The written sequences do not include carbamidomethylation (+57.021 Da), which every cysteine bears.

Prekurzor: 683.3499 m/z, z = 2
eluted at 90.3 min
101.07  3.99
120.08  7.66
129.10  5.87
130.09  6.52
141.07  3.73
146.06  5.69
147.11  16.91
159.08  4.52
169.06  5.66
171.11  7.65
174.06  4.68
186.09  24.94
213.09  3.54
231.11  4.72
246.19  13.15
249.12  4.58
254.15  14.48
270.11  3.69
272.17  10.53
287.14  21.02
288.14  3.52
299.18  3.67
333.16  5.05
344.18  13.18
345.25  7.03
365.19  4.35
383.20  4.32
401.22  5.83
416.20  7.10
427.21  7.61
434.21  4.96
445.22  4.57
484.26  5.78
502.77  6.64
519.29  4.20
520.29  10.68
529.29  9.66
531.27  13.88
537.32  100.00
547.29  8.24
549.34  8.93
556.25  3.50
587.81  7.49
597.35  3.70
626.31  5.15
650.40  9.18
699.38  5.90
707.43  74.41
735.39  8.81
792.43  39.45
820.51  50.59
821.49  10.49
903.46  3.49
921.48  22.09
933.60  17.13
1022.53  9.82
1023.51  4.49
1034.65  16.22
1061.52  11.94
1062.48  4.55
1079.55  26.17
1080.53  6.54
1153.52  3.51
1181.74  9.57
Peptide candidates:
  [Acetyl]-MLGTEGGEGFVVK (99%)
Calculated monoisotopic mass: 1364.6646 Da | Precursor error: +15.1 ppm | Cleavages seen: 9 of 12 | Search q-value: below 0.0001 | Organism: Homo sapiens | Order not fixed by the main ion series: G6-E8, G9-F10
Labelled peaks: 120.08 imm(F); 129.10 y1-H2O; 130.09 y1-NH3; 146.06 a1; 147.11 y1; 174.06 b1; 246.19 y2; 287.14 b2; 345.25 y3; 427.21 b4-H2O; 445.22 b4; 502.77 y10-H2O(2+); 531.27 y11-H2O(2+); 549.34 y5; 556.25 b5-H2O; 587.81 y12-H2O(2+); 792.43 y8; 903.46 y9-H2O; 921.48 y9; 1022.53 y10; 1079.55 y11

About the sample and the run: Origin (species): Homo sapiens. The sample: strain: HK-2; material: cells. The digest was prepared with trypsin. Mass spectrometer: Q Exactive. Fragmentation method: HCD.